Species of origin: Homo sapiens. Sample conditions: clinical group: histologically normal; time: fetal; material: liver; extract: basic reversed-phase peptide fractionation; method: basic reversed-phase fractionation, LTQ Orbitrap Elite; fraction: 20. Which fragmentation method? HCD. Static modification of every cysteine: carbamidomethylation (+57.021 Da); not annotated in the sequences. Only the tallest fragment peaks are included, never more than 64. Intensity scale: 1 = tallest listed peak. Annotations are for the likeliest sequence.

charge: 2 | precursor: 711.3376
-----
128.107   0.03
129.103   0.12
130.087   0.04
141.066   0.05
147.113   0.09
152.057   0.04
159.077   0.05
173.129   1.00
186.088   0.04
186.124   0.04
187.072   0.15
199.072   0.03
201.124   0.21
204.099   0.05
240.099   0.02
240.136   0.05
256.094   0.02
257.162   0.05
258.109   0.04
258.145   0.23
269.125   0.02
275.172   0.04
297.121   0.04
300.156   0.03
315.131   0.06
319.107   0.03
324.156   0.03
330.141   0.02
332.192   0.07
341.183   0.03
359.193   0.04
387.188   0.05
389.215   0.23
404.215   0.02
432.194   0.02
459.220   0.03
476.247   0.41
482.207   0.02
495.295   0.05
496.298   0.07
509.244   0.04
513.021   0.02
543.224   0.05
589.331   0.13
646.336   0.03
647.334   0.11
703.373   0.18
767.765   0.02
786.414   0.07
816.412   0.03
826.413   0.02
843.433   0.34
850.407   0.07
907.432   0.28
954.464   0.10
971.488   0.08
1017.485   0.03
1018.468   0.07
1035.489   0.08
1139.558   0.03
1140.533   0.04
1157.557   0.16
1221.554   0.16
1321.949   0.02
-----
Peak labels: 147.113 y1 +K | 275.172 y2 +Q | 332.192 y3 +G | 389.215 y4 +G | 476.247 y5 +S | 589.331 y6 +L | 703.373 y7 +N | 850.407 y8 +M(+15.99) | 907.432 y9 +G | 1035.489 y10 +Q | 1221.554 y12 +GE | 201.124 b2 +SI | 258.145 b3 +G | 387.188 b4 +E | 129.103 y1-H2O | 130.087 y1-NH3 | 257.162 y2-H2O | 459.220 y5-NH3 | 786.414 y8-CH4SO | 843.433 y9-CH4SO | 971.488 y10-CH4SO | 1017.485 y10-H2O | 1018.468 y10-NH3 | 509.244 y10-H2O 2+ | 1157.557 y12-CH4SO | 240.136 b3-H2O | 173.129 a2 | 359.193 a4 | 159.077 GE-CO internal | 186.088 QG internal | 187.072 GE internal | 240.099 EQ-H2O internal | 258.109 EQ internal | 297.121 GEQ-H2O internal | 300.156 IGE internal | 315.131 GEQ internal | 319.107 GM(+15.99)N internal | 330.141 SGGQ internal | 432.194 GM(+15.99)NL internal
Best candidate: SIGEQGM(+15.99)NLSGGQK
Probability correct: 0.99
Molecular formula: C56H96N18O23S | Share of listed intensity explained: 83% | Cleavages seen: 12 of 13 | From protein: ATP-binding cassette sub-family C member 6 (ABCC6, O95255) | Neutral mass: 1420.661 Da